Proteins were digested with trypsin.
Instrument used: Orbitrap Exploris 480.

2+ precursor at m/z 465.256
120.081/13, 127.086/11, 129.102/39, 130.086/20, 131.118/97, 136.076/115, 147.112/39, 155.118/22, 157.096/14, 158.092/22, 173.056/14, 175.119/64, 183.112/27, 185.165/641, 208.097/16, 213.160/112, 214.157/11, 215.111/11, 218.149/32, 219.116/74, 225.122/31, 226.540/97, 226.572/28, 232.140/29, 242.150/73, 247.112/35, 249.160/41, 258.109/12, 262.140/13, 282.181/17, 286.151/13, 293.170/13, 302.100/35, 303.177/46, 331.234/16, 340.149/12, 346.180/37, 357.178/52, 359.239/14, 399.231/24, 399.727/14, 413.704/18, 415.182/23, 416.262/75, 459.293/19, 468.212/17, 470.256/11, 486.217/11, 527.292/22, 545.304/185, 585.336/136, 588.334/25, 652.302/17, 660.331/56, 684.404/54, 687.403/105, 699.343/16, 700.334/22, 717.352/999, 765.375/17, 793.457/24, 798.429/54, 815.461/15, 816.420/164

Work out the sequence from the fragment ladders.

Precursor neutral mass is 928.497 Da (m/z 465.256, charge state 2+).

y series, read from the C-terminus, starting from water plus a proton (19.018):
y1 175.119: +156.101 = R
y2 232.140: +57.021 = G
y3 303.177: +71.037 = A
y4 416.262: +113.085 = L/I
y5 545.304: +129.042 = E
y6 660.331: +115.027 = D
y7 717.352: +57.021 = G
y8 816.420: +99.068 = V
Spacing between the final y ion and MH+: 113.08 = L/I

The match is LVGDELAGR (calculated mass 928.498 Da). Caveat: nothing in these steps tells L from I.

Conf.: 99%
Interpreted peaks:
m/z 717.35: y(7)
m/z 185.17: a(2)
m/z 545.30: y(5)
m/z 816.42: y(8)
m/z 213.16: b(2)
m/z 416.26: y(4)
m/z 242.15: internal LAG
m/z 175.12: y(1)
m/z 660.33: y(6)
m/z 303.18: y(3)
m/z 129.10: internal VG-CO
m/z 302.10: internal GDE
m/z 232.14: y(2)
m/z 399.23: y(4)-NH3
m/z 415.18: internal GDEL
m/z 527.29: y(5)-H2O
m/z 158.09: y(1)-NH3
m/z 699.34: y(7)-H2O
m/z 157.10: internal VG
m/z 173.06: internal GD
m/z 286.15: y(3)-NH3
m/z 215.11: y(2)-NH3
Apparently also in the isolation window: M[Oxidation]VVPEALR, charge 2, m/z 465.76; its peaks: b(2) 247.11, b(3) 346.18, y(3) 359.24, y(5) 585.34, y(6) 684.40